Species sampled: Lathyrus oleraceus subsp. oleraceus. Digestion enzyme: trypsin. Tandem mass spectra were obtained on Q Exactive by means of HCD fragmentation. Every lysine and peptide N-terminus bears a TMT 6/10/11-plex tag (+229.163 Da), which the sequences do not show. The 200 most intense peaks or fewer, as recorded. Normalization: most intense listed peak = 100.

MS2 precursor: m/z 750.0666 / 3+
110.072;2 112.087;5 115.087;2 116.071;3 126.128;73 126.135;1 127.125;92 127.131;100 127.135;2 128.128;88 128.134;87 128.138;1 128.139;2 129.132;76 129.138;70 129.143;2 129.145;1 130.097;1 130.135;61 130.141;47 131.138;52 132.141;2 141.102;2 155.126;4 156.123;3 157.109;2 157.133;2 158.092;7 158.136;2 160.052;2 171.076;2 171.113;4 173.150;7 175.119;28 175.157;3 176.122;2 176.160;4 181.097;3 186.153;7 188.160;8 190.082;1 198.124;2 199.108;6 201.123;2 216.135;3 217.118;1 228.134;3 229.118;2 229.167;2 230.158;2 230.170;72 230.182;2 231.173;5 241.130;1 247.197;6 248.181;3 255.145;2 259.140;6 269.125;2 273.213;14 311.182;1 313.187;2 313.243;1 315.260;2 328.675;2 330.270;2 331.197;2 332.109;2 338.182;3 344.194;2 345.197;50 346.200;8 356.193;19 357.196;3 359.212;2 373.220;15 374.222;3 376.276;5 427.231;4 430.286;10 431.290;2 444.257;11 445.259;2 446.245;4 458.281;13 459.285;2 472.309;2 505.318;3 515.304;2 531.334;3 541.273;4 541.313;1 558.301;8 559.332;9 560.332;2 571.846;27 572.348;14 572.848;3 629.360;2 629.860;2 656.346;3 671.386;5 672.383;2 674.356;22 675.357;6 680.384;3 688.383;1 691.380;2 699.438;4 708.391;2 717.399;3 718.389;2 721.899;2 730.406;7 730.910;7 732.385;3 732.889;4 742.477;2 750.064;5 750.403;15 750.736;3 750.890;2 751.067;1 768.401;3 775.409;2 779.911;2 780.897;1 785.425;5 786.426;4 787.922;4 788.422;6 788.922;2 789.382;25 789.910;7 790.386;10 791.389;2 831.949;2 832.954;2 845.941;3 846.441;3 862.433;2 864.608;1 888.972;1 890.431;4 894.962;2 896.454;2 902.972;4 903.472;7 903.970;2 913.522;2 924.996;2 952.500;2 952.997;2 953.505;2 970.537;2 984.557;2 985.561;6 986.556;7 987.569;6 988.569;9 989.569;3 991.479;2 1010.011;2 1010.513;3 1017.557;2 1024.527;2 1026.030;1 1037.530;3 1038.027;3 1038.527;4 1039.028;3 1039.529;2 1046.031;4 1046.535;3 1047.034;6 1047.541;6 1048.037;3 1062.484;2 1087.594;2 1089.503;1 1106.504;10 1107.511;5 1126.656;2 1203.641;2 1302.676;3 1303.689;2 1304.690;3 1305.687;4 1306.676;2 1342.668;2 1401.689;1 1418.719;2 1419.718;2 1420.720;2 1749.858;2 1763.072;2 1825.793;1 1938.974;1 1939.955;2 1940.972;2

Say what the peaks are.
- y1, 175.119
- y3, 373.220
- y4, 444.257
- y5, 558.301
- y6, 671.386
- y7, 785.425
- y8++, 571.846
- y9++, 629.360
- y11++, 730.406
- y12++, 787.922
- y15++, 952.500
- b1, 345.197
- b2, 458.281
- b3, 559.332
- b4, 674.356
- b5, 789.382
- b6, 890.431
- b7, 991.479
- b8, 1106.504
- b9++, 732.385
- b11++, 845.941
- b12++, 902.972
- b15++, 1037.530
- y1-H2O, 157.109
- y1-NH3, 158.092
- y2-NH3, 259.140
- y3-NH3, 356.193
- y4-NH3, 427.231
- y5-NH3, 541.273
- y7-NH3, 768.401
- y11-NH3++, 721.899
- b3-H2O, 541.313
- b4-H2O, 656.346
- b10-NH3++, 780.897
- a2, 430.286
- a3, 531.334
- a6, 862.433
- p+++, 750.064
- internal PT-CO, 171.113
- internal PT-H2O, 181.097
- internal PT, 199.108
- internal NL, 228.134
- internal TDD, 332.109
- internal KN, 472.309
- internal TDKN, 688.383
- internal KNLN, 699.438
- imm R-NH3, 112.087
- cleaved tag, 230.170
- reporter ion, 126.128
- reporter ion, 126.135
- reporter ion, 127.125
- reporter ion, 127.131
- reporter ion, 127.135
- reporter ion, 128.128
- reporter ion, 128.134
- reporter ion, 128.138
- reporter ion, 128.139
- reporter ion, 129.132
- reporter ion, 129.138
- reporter ion, 129.143
- reporter ion, 129.145
- reporter ion, 130.135
- reporter ion, 130.141
- reporter ion, 131.138
- reporter ion isotope, 132.141
- y1 isotope, 176.122
- cleaved tag isotope, 231.173
- b1 isotope, 346.200
- y3-NH3 isotope, 357.196
- y3 isotope, 374.222
- a2 isotope, 431.290
- y4 isotope, 445.259
- b2 isotope, 459.285
- b3 isotope, 560.332
- y8++ isotope, 572.348
- y8++ 2nd isotope, 572.848
- y9++ isotope, 629.860
- y6 isotope, 672.383
- b4 isotope, 675.357
- y11++ isotope, 730.910
- b9++ isotope, 732.889
- y7 isotope, 786.426
- y12++ isotope, 788.422
- y12++ 2nd isotope, 788.922
- b5 isotope, 790.386
- b5 2nd isotope, 791.389
- b11++ isotope, 846.441
- b12++ isotope, 903.472
- b12++ 2nd isotope, 903.970
- y15++ isotope, 952.997
- y15++ 2nd isotope, 953.505
- b15++ isotope, 1038.027
- b15++ 2nd isotope, 1038.527
- b15++ 3rd isotope, 1039.028
- b8 isotope, 1107.511

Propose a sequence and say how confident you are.
* DLTDDTTDKNLNAPTR, 99%

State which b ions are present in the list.
b1, b2, b3, b4, b5, b6, b7, b8, b9, b11, b12 and b15.